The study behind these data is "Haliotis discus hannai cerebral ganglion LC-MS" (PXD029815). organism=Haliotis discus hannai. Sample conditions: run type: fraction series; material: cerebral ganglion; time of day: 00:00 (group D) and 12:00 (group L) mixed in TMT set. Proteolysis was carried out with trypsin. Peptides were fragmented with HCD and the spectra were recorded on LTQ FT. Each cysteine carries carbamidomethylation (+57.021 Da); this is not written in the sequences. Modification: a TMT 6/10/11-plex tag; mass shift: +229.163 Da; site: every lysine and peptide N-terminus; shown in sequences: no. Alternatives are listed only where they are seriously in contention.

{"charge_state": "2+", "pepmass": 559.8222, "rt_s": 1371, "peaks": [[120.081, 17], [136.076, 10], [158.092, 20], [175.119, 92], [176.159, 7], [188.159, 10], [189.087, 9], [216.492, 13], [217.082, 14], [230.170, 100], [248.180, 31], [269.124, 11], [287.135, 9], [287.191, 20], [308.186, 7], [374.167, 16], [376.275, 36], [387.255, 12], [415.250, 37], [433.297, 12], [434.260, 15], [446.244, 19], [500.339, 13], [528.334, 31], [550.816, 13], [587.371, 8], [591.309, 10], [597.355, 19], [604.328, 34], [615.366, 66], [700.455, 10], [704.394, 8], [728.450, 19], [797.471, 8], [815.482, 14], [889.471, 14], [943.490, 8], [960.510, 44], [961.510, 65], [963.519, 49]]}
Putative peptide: GQLSISER
Assignment confidence: high, 99%
Also possible: none close
Elemental formula: C44[13C]4H84N13[15N]O16; Calculated mass: 1117.6294 Da; Explained intensity: 58%; From protein: Paramyosin (A0A286QYA2); Protein positions: 592-599; Precursor neutral mass: 1117.630 Da
Labelled peaks:
158.092: y1-NH3
175.119: y1
189.087: internal SE-CO
217.082: internal SE
230.170: tag ion
287.135: y2-NH3
287.191: b1
374.167: y3-NH3
387.255: a2
415.250: b2
500.339: a3
528.334: b3
550.816: precursor-H2O++
587.371: a4
591.309: y5
597.355: b4-H2O
615.366: b4
700.455: a5
704.394: y6
728.450: b5
797.471: b6-H2O
815.482: b6